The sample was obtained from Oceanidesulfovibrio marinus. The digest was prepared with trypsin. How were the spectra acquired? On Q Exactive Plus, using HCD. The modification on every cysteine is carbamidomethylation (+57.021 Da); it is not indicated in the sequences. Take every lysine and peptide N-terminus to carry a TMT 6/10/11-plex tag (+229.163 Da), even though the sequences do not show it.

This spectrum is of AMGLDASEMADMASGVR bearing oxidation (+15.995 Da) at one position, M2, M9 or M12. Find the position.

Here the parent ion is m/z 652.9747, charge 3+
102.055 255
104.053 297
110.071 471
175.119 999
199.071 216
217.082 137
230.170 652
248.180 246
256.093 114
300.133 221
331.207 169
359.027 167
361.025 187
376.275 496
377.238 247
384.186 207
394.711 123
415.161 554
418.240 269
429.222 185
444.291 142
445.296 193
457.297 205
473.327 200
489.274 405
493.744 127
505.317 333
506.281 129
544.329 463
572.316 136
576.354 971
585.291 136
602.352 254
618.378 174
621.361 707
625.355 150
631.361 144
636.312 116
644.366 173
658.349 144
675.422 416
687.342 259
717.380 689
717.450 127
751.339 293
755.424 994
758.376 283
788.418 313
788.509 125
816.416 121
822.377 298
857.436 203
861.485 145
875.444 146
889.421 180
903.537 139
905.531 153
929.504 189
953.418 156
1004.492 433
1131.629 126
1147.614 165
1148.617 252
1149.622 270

The signal assigned to y6+ at 636.312, y7+ at 751.339 and y8+ at 822.377 is compatible with M12 and not with M9. M12 accounts for b5+ at 717.380, b6+ at 788.418 and b8+ at 1004.492, which M2 cannot do. AMGLDASEMADM[+15.9949]ASGVR, with M12 as the site.

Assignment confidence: very high
Fragment ions:
m/z 102.055: imm E
m/z 104.053: imm M
m/z 175.119: y1+
m/z 230.170: intact tag
m/z 331.207: y3+
m/z 418.240: y4+
m/z 572.316: y6-CH4SO+
m/z 602.352: b4+
m/z 636.312: y6+
m/z 687.342: y7-CH4SO+
m/z 717.380: b5+
m/z 751.339: y7+
m/z 758.376: y8-CH4SO+
m/z 788.418: b6+
m/z 822.377: y8+
m/z 857.436: b7-H2O+
m/z 875.444: b7+
m/z 889.421: y9-CH4SO+
m/z 953.418: y9+
m/z 1004.492: b8+